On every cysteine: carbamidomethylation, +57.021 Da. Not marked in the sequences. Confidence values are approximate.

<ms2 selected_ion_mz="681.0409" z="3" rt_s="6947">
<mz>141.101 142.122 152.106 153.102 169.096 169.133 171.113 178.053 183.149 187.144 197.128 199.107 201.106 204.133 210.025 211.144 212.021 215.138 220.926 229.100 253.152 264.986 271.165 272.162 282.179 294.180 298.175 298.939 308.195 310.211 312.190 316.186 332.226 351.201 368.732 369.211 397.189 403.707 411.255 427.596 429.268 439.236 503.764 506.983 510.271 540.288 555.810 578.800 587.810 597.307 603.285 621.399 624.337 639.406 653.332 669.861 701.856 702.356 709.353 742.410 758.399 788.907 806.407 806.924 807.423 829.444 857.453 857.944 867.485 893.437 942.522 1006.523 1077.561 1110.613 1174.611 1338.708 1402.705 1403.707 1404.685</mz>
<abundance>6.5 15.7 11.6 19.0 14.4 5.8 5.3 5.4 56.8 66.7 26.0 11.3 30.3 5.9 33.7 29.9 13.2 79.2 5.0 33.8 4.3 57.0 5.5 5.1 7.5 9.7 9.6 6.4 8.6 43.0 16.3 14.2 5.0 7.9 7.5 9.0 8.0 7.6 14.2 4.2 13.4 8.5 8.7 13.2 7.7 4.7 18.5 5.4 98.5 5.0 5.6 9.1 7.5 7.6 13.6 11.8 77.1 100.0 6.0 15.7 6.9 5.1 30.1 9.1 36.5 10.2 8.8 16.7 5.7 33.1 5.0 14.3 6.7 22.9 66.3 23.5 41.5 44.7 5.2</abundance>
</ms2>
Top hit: LTITPIPMPALSPTM(+15.99)EKGK (secure, 99%)
Calculated monoisotopic mass: 2040.0999 Da; Bonds covered: 14 of 18; Neutral mass: 2040.101 Da; Stretches of unproven order: L1-T2, T14-E16, G18-K19
Annotated peaks: 141.101 internal PA-CO, 169.096 internal PA, 171.113 internal TP-CO, 183.149 internal PI-CO, 187.144 a2+, 197.128 b2-H2O+, 199.107 internal TP, 201.106 internal PM-CO, 204.133 y2+, 211.144 internal PI, 215.138 b2+, 229.100 internal PM, 272.162 internal ALS, 282.179 internal PAL, 294.180 internal ITP-H2O, 298.175 internal LSP, 308.195 internal PIP, 310.211 b3-H2O+, 312.190 internal ITP, 316.186 internal TIT, 332.226 y3+, 369.211 internal PALS, 397.189 internal PMPA, 403.707 y7++, 411.255 b4-H2O+, 429.268 b4+, 439.236 internal PIPM, 503.764 y9++, 510.271 internal PMPAL, 555.810 y11-CH4SO++, 578.800 y11-H2O++, 587.810 y11++, 597.307 internal PMPALS, 621.399 b6-H2O+, 639.406 b6+, 653.332 y12++, 669.861 y13-CH4SO++, 701.856 y13++, 702.356 y13++ iso1, 709.353 y6+, 742.410 y7-CH4SO+, 758.399 y14++, 806.407 y7+, 806.924 y15++, 829.444 y8-CH4SO+, 857.453 y16++, 893.437 y8+, 942.522 y9-CH4SO+, 1006.523 y9+, 1077.561 y10+, 1110.613 y11-CH4SO+, 1174.611 y11+, 1338.708 y13-CH4SO+, 1402.705 y13+, 1403.707 y13+ iso1

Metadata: The study covers Leishmania tarentolae and Trypanosoma cruzi cruzi. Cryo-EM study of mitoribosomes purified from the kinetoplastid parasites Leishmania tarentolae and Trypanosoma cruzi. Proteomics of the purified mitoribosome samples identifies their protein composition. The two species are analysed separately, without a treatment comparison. Enzyme used for proteolysis: trypsin. Instrument of acquisition: Q Exactive.